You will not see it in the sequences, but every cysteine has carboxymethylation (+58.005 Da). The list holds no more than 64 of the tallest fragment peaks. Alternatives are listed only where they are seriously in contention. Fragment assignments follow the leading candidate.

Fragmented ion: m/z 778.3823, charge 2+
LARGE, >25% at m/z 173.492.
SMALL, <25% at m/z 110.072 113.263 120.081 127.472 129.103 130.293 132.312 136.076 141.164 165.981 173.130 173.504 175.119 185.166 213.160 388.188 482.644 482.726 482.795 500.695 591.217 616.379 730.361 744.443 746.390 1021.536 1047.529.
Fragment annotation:
| m/z | ion |
|---|---|
| 746.390 | precursor-64^2 |
| 744.443 | y6 |
| 136.076 | immonium Y |
| 175.119 | y1 |
| 388.188 | b3 |
| 1021.536 | y8 |
| 616.379 | y5 |
Candidate: [Gln->pyro-Glu]-QLYM[Oxidation]NYQEALKR, probability 0.90
Mods: cyclisation to pyroglutamate on the N-terminus and oxidation on M4; Formula: C69H106N18O21S; Calculated monoisotopic mass: 1554.7501 Da; Precursor error: -0.0 ppm; Share of listed intensity explained: 28%; Bond coverage: 5 of 11; Protein: Ras-associated and pleckstrin homology domains-containing protein 1 (RAPH1, Q70E73); Organism: Homo sapiens; Residues the ladder does not order: Q1-Y3, N5-Y6, E8-K11

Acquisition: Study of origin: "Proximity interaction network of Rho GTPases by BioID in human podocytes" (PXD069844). Species of origin: Homo sapiens. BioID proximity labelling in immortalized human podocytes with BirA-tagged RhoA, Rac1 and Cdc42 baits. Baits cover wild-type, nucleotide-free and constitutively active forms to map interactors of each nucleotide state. The proteins were cleaved with trypsin. Instrument used: Orbitrap Fusion.